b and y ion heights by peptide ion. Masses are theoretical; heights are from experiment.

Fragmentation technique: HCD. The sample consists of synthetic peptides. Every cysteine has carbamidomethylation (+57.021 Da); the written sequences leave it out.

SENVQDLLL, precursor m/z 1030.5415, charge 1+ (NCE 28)
430.193   100 b4+
331.125   95 b3+
786.363   81 b7+
673.279   71 b6+
899.447   37 b8+
558.252   25 b5+
217.082   20 b2+
601.356   18 y5+
245.186   4 y2+
358.270   2 y3+
700.424   2 y6+
473.297   1 y4+
814.467   1 y7+
132.102   1 y1+

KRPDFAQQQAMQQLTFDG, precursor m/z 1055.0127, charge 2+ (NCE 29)
779.383   100 b13++
835.925   98 b14++
886.449   71 b15++
1017.497   64 b17++
715.354   44 b12++
497.283   42 b4+
843.447   34 b7+
651.325   34 b11++
1099.564   34 b9+
285.203   33 b2+
971.506   28 b8+
1170.601   27 b10+
1301.642   26 b11+
959.983   26 b16++
191.066   25 y2+
338.135   20 y3+
439.182   15 y4+
680.325   14 y6+
585.804   14 b10++
552.266   14 y5+
1429.700   13 b12+
808.384   12 y7+
644.352   11 b5+
550.286   8 b9++

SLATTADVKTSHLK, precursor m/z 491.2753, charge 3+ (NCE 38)
201.123   100 b2+
585.336   62 y5+
713.430   56 y6+
147.113   52 y1+
927.526   39 y8+
550.309   39 y10++
260.197   35 y2+
812.499   34 y7+
998.563   34 y9+
636.351   28 y12++
484.288   27 y4+
600.833   26 y11++
499.785   25 y9++
397.256   24 y3+
1099.611   21 y10+
406.753   20 y7++
464.267   16 y8++
272.160   9 b3+
357.219   7 y6++
1200.658   2 y11+
444.245   1 b9++
373.208   1 b4+

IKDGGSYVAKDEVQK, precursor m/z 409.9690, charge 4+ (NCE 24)
458.759   100 y8++
409.224   84 y7++
508.595   54 y14+++
540.290   31 y9++
618.309   25 y5+
558.288   20 b6+
373.706   17 y6++
721.352   16 b7+
817.441   15 y7+
746.404   12 y6+
698.341   10 y13++
360.529   9 y9+++
147.113   9 y1+
306.175   7 y8+++
583.806   5 y10++
640.828   5 y12++
374.240   5 y3+
471.256   4 b5+
632.314   4 b12++
275.171   4 y2+
612.317   3 y11++
242.186   2 b2+
279.648   2 b6++
357.213   1 b3+
497.588   1 b14+++
236.132   1 b5++
414.235   1 b4+
820.420   1 b8+
389.540   1 y10+++
916.510   1 y8+
681.849   1 b13++
421.879   1 b12+++
465.897   1 y13+++

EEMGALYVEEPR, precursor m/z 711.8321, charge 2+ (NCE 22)
792.389   100 y6+
629.325   61 y5+
905.473   56 y7+
530.257   36 y4+
259.092   31 b2+
1033.531   31 y9+
582.790   27 y10++
272.172   24 y2+
1164.572   20 y10+
631.276   18 b6+
401.214   17 y3+
518.192   17 b5+
976.510   13 y8+
794.339   10 b7+
390.133   8 b3+
893.407   6 b8+
1151.493   4 b10+
1022.450   3 b9+
447.154   3 b4+
647.311   2 y11++
453.240   1 y7++
517.269   1 y9++
396.698   1 y6++
175.119   1 y1+
488.759   1 y8++

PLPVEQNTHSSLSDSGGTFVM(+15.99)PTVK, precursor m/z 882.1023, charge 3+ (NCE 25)
1217.581   100 y23++
211.144   34 b2+
444.282   17 y4+
837.454   16 y7+
1052.544   14 y10+
1139.577   13 y11+
690.385   12 y6+
1119.521   12 y21++
753.365   9 b14++
1341.635   9 y13+
591.317   9 y5+
995.523   9 y9+
938.502   7 y8+
796.881   7 b15++
695.852   7 b13++
1254.604   7 y12+
904.427   6 b18++
1055.000   6 y20++
825.392   5 b16++
1101.013   5 b21++
977.961   4 b19++
652.336   4 b12++
990.970   4 y19++
1169.055   4 y22++
853.903   4 b17++
1027.495   4 b20++
595.794   2 b11++
883.425   2 y17++
407.265   2 b4+
536.308   1 b5+
1274.123   1 y24++
508.762   1 b9++
933.949   1 y18++
147.113   1 y1+

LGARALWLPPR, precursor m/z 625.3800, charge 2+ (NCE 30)
881.536   100 b8+
369.224   62 y3+
175.119   37 y1+
852.509   24 y7+
668.388   21 y5+
398.251   16 b4+
171.113   13 b2+
768.452   9 b7+
781.472   9 y6+
482.309   8 y4+
242.150   6 b3+
441.271   5 b8++

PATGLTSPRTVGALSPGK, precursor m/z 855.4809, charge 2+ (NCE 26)
1409.775   100 b15+
301.187   95 y3+
1322.743   36 b14+
771.436   27 y16++
388.219   27 y4+
705.391   16 b15++
1270.711   16 y13+
1082.632   14 y11+
1169.664   14 y12+
720.912   13 y15++
806.954   11 y17++
661.875   8 b14++
1209.659   6 b13+
147.113   6 y1+
541.298   6 b6+
541.304   6 b11++
440.250   6 b5+
204.134   6 y2+
629.362   5 y7+
635.859   5 y13++
501.303   5 y5+
1440.817   4 y15+
270.145   4 b3+
585.336   4 y12++
753.917   4 b16++
1081.600   4 b11+
628.330   4 b7+

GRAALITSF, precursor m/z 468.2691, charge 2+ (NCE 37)
469.288   100 b5+
166.086   92 y1+
582.372   53 b6+
253.118   51 y2+
683.420   18 b7+
356.204   14 b4+
770.452   9 b8+
214.130   6 b2+
285.167   3 b3+
342.214   2 b7++
354.166   2 y3+
235.148   1 b5++

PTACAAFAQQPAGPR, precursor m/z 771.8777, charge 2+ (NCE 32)
971.506   100 y9+
1042.543   93 y10+
824.437   91 y8+
497.283   67 y5+
1113.580   57 y11+
753.400   46 y7+
625.342   46 y6+
199.108   45 b2+
1273.611   45 y12+
1344.648   41 y13+
270.145   31 b3+
430.175   30 b4+
572.250   28 b6+
175.119   22 y1+
501.213   19 b5+
272.172   17 y2+
1445.695   16 y14+
329.193   16 y3+
719.318   9 b7+

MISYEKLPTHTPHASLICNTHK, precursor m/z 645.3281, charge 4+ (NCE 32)
778.727   100 y20+++
857.428   90 y15++
245.132   59 b2+
639.325   52 y11++
659.293   46 y5+
147.113   33 y1+
1277.642   32 y11+
772.377   30 y6+
913.970   26 y16++
972.493   25 y8+
1043.530   24 y9+
816.422   23 y21+++
284.172   19 y2+
590.798   17 y10++
695.362   13 y18+++
332.164   13 b3+
499.262   12 y4+
652.348   11 y17+++
885.461   11 y7+
978.018   10 y17++
571.955   10 y15+++
1042.539   10 y18++
865.449   8 b7+
811.400   8 b21+++
689.848   8 y12++
385.219   8 y3+
522.269   7 y9++
808.902   7 y14++
565.284   6 b15+++
768.387   6 b13++
386.692   5 y6++
330.150   4 y5++
1180.589   4 y10+
960.506   4 b17++
1378.690   4 y12+
443.234   4 y7++
847.422   4 b15++
609.649   3 y16+++
486.750   3 y8++
1040.521   3 b18++
640.673   3 b17+++
532.278   3 b9++

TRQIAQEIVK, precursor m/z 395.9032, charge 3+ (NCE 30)
386.215   100 b3+
499.299   64 b4+
147.113   36 y1+
570.336   34 b5+
616.366   27 y5+
246.181   27 y2+
258.156   24 b2+
488.308   17 y4+
359.265   15 y3+
687.404   15 y6+
193.611   9 b3++
698.394   8 b6+
827.437   3 b7+

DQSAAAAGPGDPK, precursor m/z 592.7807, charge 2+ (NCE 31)
244.166   100 y2+
244.093   81 b2+
712.362   67 y8+
941.469   64 y11+
783.400   57 y9+
641.325   56 y7+
570.288   56 y6+
854.437   25 y10+
331.125   24 b3+
513.267   23 y5+
473.199   14 b5+
544.236   14 b6+
147.113   12 y1+
402.162   8 b4+

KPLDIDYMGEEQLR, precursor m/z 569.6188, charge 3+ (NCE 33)
731.368   100 y6+
845.440   47 b7+
682.377   33 b6+
545.304   30 y4+
175.119   13 y1+
674.347   13 y5+
862.409   13 y7+
416.262   12 y3+
288.203   6 y2+
567.350   5 b5+
976.481   5 b8+
454.266   4 b4+
1033.502   3 b9+
339.239   2 b3+
226.155   2 b2+
431.708   2 y7++
1025.472   2 y8+
341.692   1 b6++
366.188   1 y6++
1162.545   1 b10+
273.156   1 y4++
208.634   1 y3++